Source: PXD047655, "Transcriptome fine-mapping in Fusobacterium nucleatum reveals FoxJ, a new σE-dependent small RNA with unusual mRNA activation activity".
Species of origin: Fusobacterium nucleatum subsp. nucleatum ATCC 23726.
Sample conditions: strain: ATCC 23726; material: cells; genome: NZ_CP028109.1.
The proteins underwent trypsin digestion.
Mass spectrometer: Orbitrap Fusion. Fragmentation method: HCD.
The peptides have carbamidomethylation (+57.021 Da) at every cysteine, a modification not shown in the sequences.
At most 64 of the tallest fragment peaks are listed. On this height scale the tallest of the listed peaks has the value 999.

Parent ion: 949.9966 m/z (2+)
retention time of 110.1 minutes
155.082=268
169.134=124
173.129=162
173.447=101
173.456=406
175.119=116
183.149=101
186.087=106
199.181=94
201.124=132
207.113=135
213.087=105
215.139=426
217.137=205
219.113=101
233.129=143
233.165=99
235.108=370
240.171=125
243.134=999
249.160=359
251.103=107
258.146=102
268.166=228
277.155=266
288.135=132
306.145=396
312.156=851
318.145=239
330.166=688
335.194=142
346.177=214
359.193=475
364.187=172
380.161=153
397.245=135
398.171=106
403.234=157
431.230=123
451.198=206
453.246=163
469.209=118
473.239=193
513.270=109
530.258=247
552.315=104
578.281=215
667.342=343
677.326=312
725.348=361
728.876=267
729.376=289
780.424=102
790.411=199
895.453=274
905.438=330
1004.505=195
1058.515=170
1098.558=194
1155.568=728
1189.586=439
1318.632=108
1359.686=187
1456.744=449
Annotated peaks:
a2: 215.14
b2: 243.13
int(LPG): 268.17
b3-H2O: 312.16
b3: 330.17
y3: 359.19
int(PGIGQ): 453.25
y4: 473.24
y5: 530.26
int(PGIGQV): 552.32
y6: 677.33
y14²⁺: 728.88
y14²⁺ isotope: 729.38
y7: 790.41
y8: 905.44
y9: 1004.51
y11: 1189.59
y13: 1359.69
y14: 1456.74
Suggested sequence: LESLPGIGQVDIFGNPDK - secure
Modifications: none
Elemental formula: C85H135N21O28
Theoretical neutral mass: 1897.9785 Da
Cleavages seen: 12 of 17
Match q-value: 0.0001
Species: Fusobacterium nucleatum
Order not shown by the fragments: L1-E2, G6-I7, G8-Q9, P16-K18
Likely also present: LYSFAYPYGIFNETSK/2 at m/z 950.46, with b2 277.16, y3 335.19, b3 364.19, y5 578.28, y6 725.35, y8 895.45, y9 1058.52, y10 1155.57, y11 1318.63